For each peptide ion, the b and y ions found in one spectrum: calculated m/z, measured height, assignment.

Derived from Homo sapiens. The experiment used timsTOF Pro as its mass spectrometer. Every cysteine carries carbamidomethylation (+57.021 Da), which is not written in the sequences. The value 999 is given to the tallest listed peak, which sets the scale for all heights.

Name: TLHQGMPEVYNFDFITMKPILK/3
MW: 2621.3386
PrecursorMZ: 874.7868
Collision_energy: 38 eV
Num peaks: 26
352.198 558 b3+
373.281 428 y3+
470.334 474 y4+
480.257 733 b4+
497.245 681 b9++
537.278 571 b5+
545.838 655 y9++
598.429 448 y5+
668.318 603 b6+
676.886 558 y11++
709.332 545 b12++
729.469 590 y6+
765.371 584 b7+
766.846 999 b13++
830.517 506 y7+
894.414 318 b8+
896.922 681 b15++
943.601 370 y8+
978.021 636 y16++
993.482 318 b9+
1090.669 383 y9+
1136.081 500 y19++
1156.546 298 b10+
1205.696 376 y10+
1238.624 545 b21++
1270.589 234 b11+

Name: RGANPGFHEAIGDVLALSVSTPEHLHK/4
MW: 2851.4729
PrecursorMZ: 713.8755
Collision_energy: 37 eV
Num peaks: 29
380.709 449 y6++
397.256 364 y3+
399.210 302 b4+
419.209 546 b8++
431.233 497 y7++
483.731 551 b9++
519.249 617 b10++
534.315 537 y4+
553.284 253 b6+
575.791 541 b11++
604.302 555 b12++
661.815 999 b13++
663.357 324 y5+
700.353 426 b7+
711.350 715 b14++
760.410 271 y6+
767.892 453 b15++
803.410 581 b16++
837.411 258 b8+
859.952 449 b17++
861.458 355 y7+
948.490 124 y8+
966.454 280 b9+
1047.558 249 y9+
1134.590 320 y10+
1150.575 249 b11+
1207.597 240 b12+
1247.674 338 y11+
1421.692 204 b14+

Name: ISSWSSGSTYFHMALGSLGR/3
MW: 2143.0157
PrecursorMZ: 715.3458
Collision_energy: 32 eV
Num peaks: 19
489.278 611 y5+
561.267 153 b5+
602.362 392 y6+
626.319 176 y11++
673.399 329 y7+
676.843 999 y12++
720.359 319 y13++
736.319 355 b13++
748.869 342 y14++
792.385 365 y15++
804.440 355 y8+
835.901 614 y16++
928.941 418 y17++
941.499 183 y9+
972.457 425 y18++
1015.973 266 y19++
1088.567 319 y10+
1251.630 236 y11+
1352.678 196 y12+

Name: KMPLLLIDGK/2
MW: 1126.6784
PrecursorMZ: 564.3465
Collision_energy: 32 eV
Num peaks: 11
319.161 816 y3+
470.280 578 b4+
545.329 834 y5+
583.364 596 b5+
658.413 999 y6+
696.448 944 b6+
771.497 798 y7+
809.532 715 b7+
868.550 880 y8+
924.559 467 b8+
999.591 760 y9+

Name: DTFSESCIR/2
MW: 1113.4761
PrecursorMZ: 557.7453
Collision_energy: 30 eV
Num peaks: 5
448.234 316 y3+
535.266 603 y4+
664.308 999 y5+
751.340 488 y6+
898.409 436 y7+

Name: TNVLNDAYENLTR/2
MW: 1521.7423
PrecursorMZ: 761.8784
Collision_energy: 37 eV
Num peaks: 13
216.098 833 b2+
315.166 597 b3+
389.251 708 y3+
428.250 638 b4+
503.294 631 y4+
632.336 652 y5+
657.320 999 b6+
795.400 513 y6+
866.437 340 y7+
891.421 264 b8+
981.464 958 y8+
1095.506 513 y9+
1208.591 166 y10+

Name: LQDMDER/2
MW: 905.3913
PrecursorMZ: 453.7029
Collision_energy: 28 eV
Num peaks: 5
304.162 388 y2+
419.188 287 y3+
550.229 999 y4+
665.256 414 y5+
793.315 824 y6+

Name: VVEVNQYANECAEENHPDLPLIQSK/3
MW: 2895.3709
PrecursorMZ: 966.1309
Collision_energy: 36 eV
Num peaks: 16
234.145 656 y2+
427.255 492 b4+
541.298 485 b5+
669.357 477 b6+
832.420 440 b7+
903.457 820 b8+
940.446 753 y16++
997.468 999 y17++
1010.588 395 y9+
1032.986 813 y18++
1106.484 597 b19++
1114.518 939 y19++
1178.547 693 y20++
1211.553 186 b21++
1235.569 567 y21++
1349.624 641 y23++

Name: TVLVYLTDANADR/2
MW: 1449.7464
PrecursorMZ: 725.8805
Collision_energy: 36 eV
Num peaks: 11
314.207 637 b3+
413.276 352 b4+
475.226 214 y4+
546.263 301 y5+
576.339 163 b5+
661.290 729 y6+
762.338 999 y7+
875.422 418 y8+
1038.485 413 y9+
1137.553 403 y10+
1250.638 525 y11+

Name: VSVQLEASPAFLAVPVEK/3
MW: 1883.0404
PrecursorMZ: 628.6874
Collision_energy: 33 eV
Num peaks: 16
276.155 262 y2+
375.224 378 y3+
472.277 228 y4+
527.319 113 b5+
571.345 265 y5+
642.382 999 y6+
656.361 241 b6+
727.398 317 b7+
755.466 399 y7+
814.430 158 b8+
902.535 183 y8+
911.483 222 b9+
973.572 165 y9+
982.520 183 b10+
1070.625 235 y10+
1129.589 143 b11+

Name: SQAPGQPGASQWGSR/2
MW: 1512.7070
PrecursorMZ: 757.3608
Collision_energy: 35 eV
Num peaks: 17
216.098 329 b2+
287.135 430 b3+
319.172 397 y3+
441.209 195 b5+
505.252 176 y4+
569.268 322 b6+
720.342 427 y6+
723.342 329 b8+
791.379 266 y7+
794.379 168 b9+
848.401 318 y8+
945.454 999 y9+
1073.512 494 y10+
1130.534 296 y11+
1195.549 221 b12+
1227.587 326 y12+
1298.624 97 y13+

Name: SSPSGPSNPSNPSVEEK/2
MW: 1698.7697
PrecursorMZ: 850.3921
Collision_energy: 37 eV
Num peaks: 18
405.198 604 y3+
416.178 401 b5+
504.266 438 y4+
591.298 123 y5+
600.262 530 b7+
688.351 999 y6+
714.305 789 b8+
802.394 444 y7+
889.426 210 y8+
898.390 432 b10+
986.479 950 y9+
1012.433 123 b11+
1100.522 611 y10+
1187.554 734 y11+
1284.607 487 y12+
1295.586 74 b14+
1341.628 537 y13+
1424.629 265 b15+

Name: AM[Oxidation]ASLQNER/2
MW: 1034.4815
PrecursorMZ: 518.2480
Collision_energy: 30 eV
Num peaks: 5
304.162 583 y2+
546.263 860 y4+
618.292 999 b6+
659.347 761 y5+
746.379 653 y6+